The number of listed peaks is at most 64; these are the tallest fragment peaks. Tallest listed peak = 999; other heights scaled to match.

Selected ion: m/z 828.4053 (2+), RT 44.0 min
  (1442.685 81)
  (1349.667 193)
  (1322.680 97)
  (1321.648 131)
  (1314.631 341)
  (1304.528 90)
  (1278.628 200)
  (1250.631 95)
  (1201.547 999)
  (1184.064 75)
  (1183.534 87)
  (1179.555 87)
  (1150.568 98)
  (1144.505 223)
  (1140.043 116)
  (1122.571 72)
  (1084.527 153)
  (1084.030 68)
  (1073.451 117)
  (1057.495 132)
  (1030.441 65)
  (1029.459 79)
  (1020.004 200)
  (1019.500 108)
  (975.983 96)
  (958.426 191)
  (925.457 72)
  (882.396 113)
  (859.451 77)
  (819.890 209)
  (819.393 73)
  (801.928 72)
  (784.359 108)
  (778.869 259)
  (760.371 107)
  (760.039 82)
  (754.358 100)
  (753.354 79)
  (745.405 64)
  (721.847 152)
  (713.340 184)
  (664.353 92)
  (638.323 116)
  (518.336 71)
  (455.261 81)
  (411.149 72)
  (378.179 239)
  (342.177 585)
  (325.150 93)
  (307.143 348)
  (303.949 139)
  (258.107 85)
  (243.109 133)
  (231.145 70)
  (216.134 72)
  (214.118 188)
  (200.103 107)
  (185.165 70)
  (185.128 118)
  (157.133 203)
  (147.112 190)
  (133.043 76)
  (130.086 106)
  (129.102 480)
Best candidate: VNQIGSVTESLQAC[Carbamidomethyl]K + a sodium ion in place of a proton (+21.982 Da) (site open), low, 45%; alternatively VNQIGSVTESIQAC[Carbamidomethyl]K with a sodium ion in place of a proton (+21.982 Da) (unlocalised), low, 45%
These differ only by I and L, which have the same mass.
Observed mass: 1654.796 Da
Peaks accounted for under the best match: 129.102 (y1-H2O), 130.086 (y1-NH3), 133.043 (Imm-C(cam)), 147.112 (y1), 200.103 (int QA), 214.118 (b2), 243.109 (int NQ), 307.143 (y2), 325.150 (b3-NH3), 342.177 (b3), 378.179 (y3), 455.261 (b4), 713.340 (y13-NH3++), 721.847 (y13++), 778.869 (y14++), 819.393 (prec-H2O++), 819.890 (prec-NH3++), 958.426 (y8), 1057.495 (y9), 1122.571 (a11), 1150.568 (b11), 1183.534 (y11-H2O), 1201.547 (y11), 1250.631 (a12), 1278.628 (b12), 1314.631 (y12), 1349.667 (b13), 1442.685 (y13)

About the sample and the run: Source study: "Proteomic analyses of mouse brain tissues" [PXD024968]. The sample analysed here came from Mus musculus. Digestion of the proteins employed trypsin. Spectra from Q Exactive HF, fragmentation method HCD.